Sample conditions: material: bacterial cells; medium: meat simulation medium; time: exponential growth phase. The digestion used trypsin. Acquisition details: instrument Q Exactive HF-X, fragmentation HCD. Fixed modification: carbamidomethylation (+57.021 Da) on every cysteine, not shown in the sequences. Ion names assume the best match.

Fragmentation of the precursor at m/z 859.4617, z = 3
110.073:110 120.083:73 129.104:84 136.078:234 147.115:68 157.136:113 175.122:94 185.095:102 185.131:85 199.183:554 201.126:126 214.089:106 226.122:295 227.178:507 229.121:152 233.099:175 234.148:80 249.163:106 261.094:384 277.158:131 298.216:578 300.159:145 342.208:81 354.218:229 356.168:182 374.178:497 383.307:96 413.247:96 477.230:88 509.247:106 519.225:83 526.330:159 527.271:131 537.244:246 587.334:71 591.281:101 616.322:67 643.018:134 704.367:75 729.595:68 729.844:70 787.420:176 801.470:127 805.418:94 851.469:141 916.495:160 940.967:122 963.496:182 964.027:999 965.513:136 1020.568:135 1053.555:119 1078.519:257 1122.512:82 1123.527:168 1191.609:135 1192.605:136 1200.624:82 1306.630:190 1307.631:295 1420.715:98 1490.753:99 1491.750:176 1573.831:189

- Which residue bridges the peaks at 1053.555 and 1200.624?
  The interval measures 147.069 and matches phenylalanine (F), residue mass 147.068.

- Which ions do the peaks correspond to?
  175.122 (y1), 587.334 (y5), 801.470 (y7), 916.495 (y8), 1053.555 (y9), 1200.624 (y10), 1573.831 (y13), 787.420 (y13 2+), 851.469 (y14 2+), 964.027 (y16 2+), 1020.568 (y17 2+), 261.094 (b2), 374.178 (b3), 537.244 (b4), 356.168 (b3-H2O), 233.099 (a2), 509.247 (a4), 157.136 (internal LA-CO), 185.131 (internal LA), 226.122 (internal PQ), 249.163 (internal LY-CO), 277.158 (internal LY), 354.218 (internal PQK), 110.073 (immonium H), 120.083 (immonium F), 136.078 (immonium Y)

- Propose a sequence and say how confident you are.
  EMLYIPQKPYLFHDTLANNIR (high)